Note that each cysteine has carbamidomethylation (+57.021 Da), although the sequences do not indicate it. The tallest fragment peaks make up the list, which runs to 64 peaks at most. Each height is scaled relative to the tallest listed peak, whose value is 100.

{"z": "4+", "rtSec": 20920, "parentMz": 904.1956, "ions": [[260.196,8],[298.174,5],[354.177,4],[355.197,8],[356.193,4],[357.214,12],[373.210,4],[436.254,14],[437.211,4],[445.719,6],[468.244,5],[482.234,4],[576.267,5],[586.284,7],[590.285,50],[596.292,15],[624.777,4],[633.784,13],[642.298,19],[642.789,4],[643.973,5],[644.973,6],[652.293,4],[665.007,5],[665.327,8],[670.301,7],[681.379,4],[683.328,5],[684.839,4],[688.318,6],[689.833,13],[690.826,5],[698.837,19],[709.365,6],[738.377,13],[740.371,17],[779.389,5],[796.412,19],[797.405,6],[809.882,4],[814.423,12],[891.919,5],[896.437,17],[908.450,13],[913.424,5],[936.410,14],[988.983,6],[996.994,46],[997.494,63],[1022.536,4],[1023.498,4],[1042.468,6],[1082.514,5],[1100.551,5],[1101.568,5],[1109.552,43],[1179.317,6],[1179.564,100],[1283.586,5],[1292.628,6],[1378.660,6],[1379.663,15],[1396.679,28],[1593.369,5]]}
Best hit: EKVEDSPQQQNIPQPISTNTSIPADSAHEVEPK, probable
Molecular formula: C153H245N43O58 | Theoretical neutral mass: 3612.7544 Da | Error: -0.3 ppm | Cleavages seen: 14 of 32 | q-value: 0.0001 | From protein: MSP domain-containing protein (TRIADDRAFT_52486, B3RIQ2) | Location: 147-179 | Neutral mass: 3612.753 Da | Order taken from the database: E1-V3, E4-S6, P7-Q8, Q9-N11, P13-Q14, P15-I16, S17-T20, A24-D25, S26-A27, H28-V30, E31-K33
Explained peaks: y11 1179.564, y19²⁺+i 997.494, y11²⁺ 590.285, y19²⁺ 996.994, y21²⁺ 1109.552, b12 1396.679, b12²⁺ 698.837, b11²⁺ 642.298, y8 896.437, y13 1379.663, internal IPQP 436.254, b12-H2O²⁺ 689.833, b11-NH3²⁺ 633.784, y6 738.377, b3 357.214, y3-H2O 355.197, b6-H2O 670.301, internal PQQQNI 709.365, b12-H2O 1378.660, y12 1292.628, b6 688.318, b4-H2O 468.244, y17²⁺ 891.919, y19³⁺ 665.007, internal PIS 298.174, y21-H2O²⁺ 1100.551, b11 1283.586, y10 1082.514, b10-H2O²⁺ 576.267, b8 913.424, internal QNI 356.193, internal PQQQ 482.234, internal PQQ 354.177, internal AHEV 437.211, y3 373.210

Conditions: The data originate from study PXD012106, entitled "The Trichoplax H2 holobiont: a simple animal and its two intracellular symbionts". The sample analysed here came from Trichoplax sp. H2. Sample details: material: whole animals. Proteins were digested with trypsin. Mass spectrometer: Q Exactive. Fragmentation method: HCD.